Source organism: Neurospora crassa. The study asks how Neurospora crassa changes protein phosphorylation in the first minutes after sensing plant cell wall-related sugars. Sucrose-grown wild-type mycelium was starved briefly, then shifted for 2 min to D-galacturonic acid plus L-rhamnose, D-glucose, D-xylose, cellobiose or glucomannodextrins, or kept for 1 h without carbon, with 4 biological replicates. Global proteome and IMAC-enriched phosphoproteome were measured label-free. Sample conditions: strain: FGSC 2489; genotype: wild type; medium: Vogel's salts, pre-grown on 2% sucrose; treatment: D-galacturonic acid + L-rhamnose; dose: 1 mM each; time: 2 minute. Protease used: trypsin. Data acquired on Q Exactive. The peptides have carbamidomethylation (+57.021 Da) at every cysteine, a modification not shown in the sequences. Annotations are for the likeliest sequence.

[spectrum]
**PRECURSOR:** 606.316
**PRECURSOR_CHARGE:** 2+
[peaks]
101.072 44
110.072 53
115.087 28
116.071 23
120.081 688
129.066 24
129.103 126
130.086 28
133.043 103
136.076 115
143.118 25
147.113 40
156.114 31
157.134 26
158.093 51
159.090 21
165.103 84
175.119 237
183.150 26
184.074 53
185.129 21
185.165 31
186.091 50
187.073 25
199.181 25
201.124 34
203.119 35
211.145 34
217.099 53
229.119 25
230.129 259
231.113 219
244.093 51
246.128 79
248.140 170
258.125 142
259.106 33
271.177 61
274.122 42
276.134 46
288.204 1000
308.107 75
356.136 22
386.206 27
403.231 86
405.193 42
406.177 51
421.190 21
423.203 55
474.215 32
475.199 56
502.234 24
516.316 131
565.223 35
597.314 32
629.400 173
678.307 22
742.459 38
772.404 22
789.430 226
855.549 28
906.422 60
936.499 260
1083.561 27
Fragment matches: 175.119 y1 +R, 288.204 y2 +L, 403.231 y3 +D, 516.316 y4 +L, 629.400 y5 +I, 789.430 y6 +C, 936.499 y7 +F, 1083.561 y8 +F, 276.134 b2 +QF, 423.203 b3 +F, 158.093 y1-NH3, 271.177 y2-NH3, 386.206 y3-NH3, 772.404 y6-NH3, 258.125 b2-H2O, 259.106 b2-NH3, 405.193 b3-H2O, 406.177 b3-NH3, 565.223 b4-H2O, 678.307 b5-H2O, 906.422 b7-H2O, 101.072 a1, 248.140 a2, 597.314 p-H2O^2, 201.124 internal-LD-CO, 229.119 internal-LD, 246.128 internal-CI-CO, 274.122 internal-CI, 308.107 internal-FC, 421.190 internal-FCI, 502.234 internal-CILD, 120.081 imm(F), 133.043 imm(C(cam))
Top hit: QFFCILDLR
Confidence: 99%
Alternative assignments: -
Modifications: only the fixed ones; Molecular formula: C56H86N14O14S; Calculated monoisotopic mass: 1210.6169 Da; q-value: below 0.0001; Protein: RanBD1 domain-containing protein (NCU06644, Q1K6W4); Protein's organism: Neurospora crassa; Precursor neutral mass: 1210.617 Da; Order not fixed by the main ion series: none